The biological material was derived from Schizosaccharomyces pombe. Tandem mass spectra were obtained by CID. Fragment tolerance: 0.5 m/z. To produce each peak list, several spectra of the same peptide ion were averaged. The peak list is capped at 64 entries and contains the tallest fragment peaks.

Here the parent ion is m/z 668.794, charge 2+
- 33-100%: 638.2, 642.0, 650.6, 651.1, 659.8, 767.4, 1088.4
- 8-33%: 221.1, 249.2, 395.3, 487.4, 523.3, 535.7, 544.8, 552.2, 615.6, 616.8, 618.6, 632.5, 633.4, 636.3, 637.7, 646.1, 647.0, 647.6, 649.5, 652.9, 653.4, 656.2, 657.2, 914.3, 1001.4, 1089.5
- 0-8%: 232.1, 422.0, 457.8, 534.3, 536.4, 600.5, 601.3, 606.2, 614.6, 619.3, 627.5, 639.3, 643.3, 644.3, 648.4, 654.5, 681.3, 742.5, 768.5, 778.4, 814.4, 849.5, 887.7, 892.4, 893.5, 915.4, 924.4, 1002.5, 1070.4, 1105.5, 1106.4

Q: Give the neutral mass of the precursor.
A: Mass (neutral) 1335.573 Da, computed as (m/z − 1.00728) × 2.

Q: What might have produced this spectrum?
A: TFSSFEDQYGR - 99%

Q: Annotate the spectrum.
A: prec-H2O++ at 659.8, y9 at 1088.4, y6 at 767.4, y5 at 638.2, y9 13C at 1089.5, y8 at 1001.4, y7 at 914.3, y9++ at 544.8, y4 at 523.3, a2 at 221.1, y3 at 395.3, b2 at 249.2, b5-H2O at 552.2, y10++ at 618.6, y7 13C at 915.4, y6 13C at 768.5, b7 at 814.4, b6-H2O at 681.3, b9 at 1105.5, y5 13C at 639.3, y2 at 232.1, y8 13C at 1002.5, y9-H2O at 1070.4, b8-H2O at 924.4, y7++ at 457.8

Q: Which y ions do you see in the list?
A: y2, y3, y4, y5, y6, y7, y8, y9 and y10.